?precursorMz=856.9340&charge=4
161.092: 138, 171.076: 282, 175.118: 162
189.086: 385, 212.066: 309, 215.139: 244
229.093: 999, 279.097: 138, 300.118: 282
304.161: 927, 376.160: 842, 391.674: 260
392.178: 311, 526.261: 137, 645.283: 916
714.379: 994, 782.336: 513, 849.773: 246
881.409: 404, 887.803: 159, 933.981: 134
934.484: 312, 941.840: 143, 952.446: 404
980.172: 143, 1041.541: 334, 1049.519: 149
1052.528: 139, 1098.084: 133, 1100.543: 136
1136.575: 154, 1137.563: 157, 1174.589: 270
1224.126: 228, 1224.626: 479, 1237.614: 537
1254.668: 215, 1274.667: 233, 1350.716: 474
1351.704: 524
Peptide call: TSEGLDYLVVATTRPETLLGDAAVAVHPEDER
Match confidence: probable, 90%
Modifications: none
Molecular formula: C148H238N40O53
Precursor mass error: -2.6 ppm
Explained intensity: 44%
Backbone bonds with an ion: 10 of 31
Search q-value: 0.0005
From protein: Valine--tRNA ligase (valS, Q9HXH0)
Residues: 207-238
Residues whose order the peaks leave open: T1-S2, E3-V9, A11-A23, P28-D30
Annotation:
ion	m/z
a2	161.092
b2-H2O	171.076
y1	175.118
b2	189.086
b3-H2O	300.118
y2	304.161
y6++	391.674
internal-LDY	392.178
y9++	526.261
y5	645.283
y6	782.336
y7	881.409
y8	952.446
y22++	1174.589
y23++	1224.126
y23++ iso1	1224.626
Probably co-isolated: NNFLTLTSGTGILTSTFSHYGPIK (3+), giving b2 229.093, b3 376.160, b10 1049.519, y10 1136.575, y11 1237.614

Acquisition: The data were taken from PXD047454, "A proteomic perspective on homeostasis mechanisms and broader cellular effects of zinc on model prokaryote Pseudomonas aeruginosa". Biological source: Pseudomonas aeruginosa PAO1. Cell pellets lysed in HEPES/SDS, benzonase, DTT/iodoacetamide, magnetic bead (SP3-like) clean-up, trypsin digestion; C18 nanoLC 240-min gradient on Q Exactive, DDA top10 and DIA 24 m/z windows. Sample details: material: cells; medium: M9 minimal medium; time: 16 h (mid-log phase). Enzyme: trypsin. The mass spectrometer used for acquisition was Q Exactive.